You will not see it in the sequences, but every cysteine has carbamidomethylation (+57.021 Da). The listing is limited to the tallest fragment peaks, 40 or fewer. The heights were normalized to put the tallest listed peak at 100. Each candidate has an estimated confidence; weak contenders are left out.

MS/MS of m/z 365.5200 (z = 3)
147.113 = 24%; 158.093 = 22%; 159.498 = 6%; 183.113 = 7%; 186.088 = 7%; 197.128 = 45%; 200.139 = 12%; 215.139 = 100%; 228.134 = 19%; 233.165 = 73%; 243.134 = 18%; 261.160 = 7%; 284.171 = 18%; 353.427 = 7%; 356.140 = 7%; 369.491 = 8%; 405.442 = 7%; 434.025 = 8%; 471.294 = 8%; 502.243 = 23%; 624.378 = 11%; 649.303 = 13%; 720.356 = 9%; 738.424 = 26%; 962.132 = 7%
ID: FLNAFSMHK
Probability: 0.99
Elemental formula: C51H75N13O12S | Theoretical neutral mass: 1093.5379 Da | Precursor mass error: +0.3 ppm | Backbone bonds with an ion: 5 of 8 | Measured neutral mass: 1093.538 Da | Order not fixed by the main ion series: F1-L2, A4-F5, S6-M7
Ion assignments:
  233.165 a2
  147.113 y1
  502.243 y4
  284.171 y2
  720.356 y6
  261.160 b2
  356.140 internal-SMH

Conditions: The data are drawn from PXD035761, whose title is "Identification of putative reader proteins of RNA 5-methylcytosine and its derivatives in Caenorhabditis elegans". This one is from Caenorhabditis elegans. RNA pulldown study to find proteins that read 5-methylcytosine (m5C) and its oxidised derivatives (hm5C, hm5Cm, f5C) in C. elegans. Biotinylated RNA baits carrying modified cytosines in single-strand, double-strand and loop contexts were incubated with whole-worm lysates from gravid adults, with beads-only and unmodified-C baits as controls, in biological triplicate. Sample details: material: whole worm lysate, RNA bait pulldown; time: gravid adult; medium: NGM plates with E. coli HB101. Protein cleavage by trypsin. MS used: Q Exactive. Peaks come from MaxQuant's processed lists, in which most multiply charged fragments are given as 1+.